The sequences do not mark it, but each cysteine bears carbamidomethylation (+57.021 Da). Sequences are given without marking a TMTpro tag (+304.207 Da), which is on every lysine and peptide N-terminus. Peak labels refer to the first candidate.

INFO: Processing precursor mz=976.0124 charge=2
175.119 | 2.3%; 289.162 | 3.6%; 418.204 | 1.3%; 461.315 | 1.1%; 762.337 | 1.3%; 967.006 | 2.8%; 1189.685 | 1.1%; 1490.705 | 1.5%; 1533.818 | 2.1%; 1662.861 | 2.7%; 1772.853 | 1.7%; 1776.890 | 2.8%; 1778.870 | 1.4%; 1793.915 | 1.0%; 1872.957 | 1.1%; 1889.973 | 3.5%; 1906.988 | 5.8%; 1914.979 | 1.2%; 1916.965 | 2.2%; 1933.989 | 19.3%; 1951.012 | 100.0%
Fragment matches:
175.119  y1
289.162  y2
418.204  y3
762.337  y6
1490.705  y13
461.315  b1
1189.685  b8
1533.818  b11
1662.861  b12
1776.890  b13
967.006  prec-H2O(2+)
1951.012  prec
Peptide call: RLQSIGTENTEENR
Conf.: good, 90%
Formula: C73[13C]7H136N24[15N]2O30
Theoretical neutral mass: 1950.0091 Da
Precursor error: +0.6 ppm
Bonds covered: 5 of 13
Source protein: Fructose-bisphosphate aldolase (ALDOA, A0A9F2MXU9)
Position in protein: 43-56
Order taken from the database: L2-E8, N9-E11

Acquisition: In terms of species, the sample is from Python bivittatus. Sample details: material: heart ventricle tissue; mixed: pooled feeding timepoints (TMT multiplex). The proteins were cleaved with trypsin. Source instrument: Q Exactive HF-X. Multiply charged fragments may be listed at their singly charged m/z, since the data were charge-deconvoluted.